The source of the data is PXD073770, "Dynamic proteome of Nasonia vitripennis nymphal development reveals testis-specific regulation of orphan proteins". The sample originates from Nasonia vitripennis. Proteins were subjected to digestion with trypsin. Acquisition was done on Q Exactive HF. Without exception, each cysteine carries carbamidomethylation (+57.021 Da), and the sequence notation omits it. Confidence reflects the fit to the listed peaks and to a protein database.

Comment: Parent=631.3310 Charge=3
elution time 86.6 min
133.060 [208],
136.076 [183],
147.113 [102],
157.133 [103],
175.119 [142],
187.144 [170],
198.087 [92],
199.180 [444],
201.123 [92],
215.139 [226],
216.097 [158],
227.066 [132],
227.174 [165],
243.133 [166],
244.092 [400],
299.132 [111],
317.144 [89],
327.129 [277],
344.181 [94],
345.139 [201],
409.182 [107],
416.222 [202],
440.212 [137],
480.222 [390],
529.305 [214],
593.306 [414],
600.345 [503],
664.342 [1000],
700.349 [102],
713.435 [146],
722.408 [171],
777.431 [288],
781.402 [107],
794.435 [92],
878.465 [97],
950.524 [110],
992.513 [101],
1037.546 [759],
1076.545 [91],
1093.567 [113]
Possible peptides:
#1 DQTIELVTNTLALAM(ox)SR | 0.99
Modified residues: oxidation on M15
Formula: C79H138N22O29S
Calculated mass: 1890.9721 Da
Error: -0.5 ppm
Share of listed intensity explained: 69%
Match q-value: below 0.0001
Species: Nasonia vitripennis
Neutral mass: 1890.971 Da
Stretches of unproven order: D1-Q2, I4-L6, M15-S16
Peaks accounted for:
133.060 [208] [unknown],
136.076 [183] [unknown],
147.113 [102] [unknown],
157.133 [103] [unknown],
175.119 [142] [y_1],
187.144 [170] [int TI-CO],
198.087 [92] [unknown],
199.180 [444] [unknown],
201.123 [92] [int VT],
215.139 [226] [int TI],
216.097 [158] [a_2],
227.066 [132] [b_2-NH3],
227.174 [165] [unknown],
243.133 [166] [int IE],
244.092 [400] [b_2],
299.132 [111] [unknown],
317.144 [89] [a_3],
327.129 [277] [b_3-H2O],
344.181 [94] [int TIE],
345.139 [201] [b_3],
409.182 [107] [y_3],
416.222 [202] [y_4-CH4SO],
440.212 [137] [b_4-H2O],
480.222 [390] [y_4],
529.305 [214] [y_5-CH4SO],
593.306 [414] [y_5],
600.345 [503] [y_6-CH4SO],
664.342 [1000] [y_6],
700.349 [102] [b_6],
713.435 [146] [unknown],
722.408 [171] [unknown],
777.431 [288] [y_7],
781.402 [107] [b_7-H2O],
794.435 [92] [unknown],
878.465 [97] [y_8],
950.524 [110] [unknown],
992.513 [101] [y_9],
1037.546 [759] [unknown],
1076.545 [91] [y_10-NH3],
1093.567 [113] [y_10]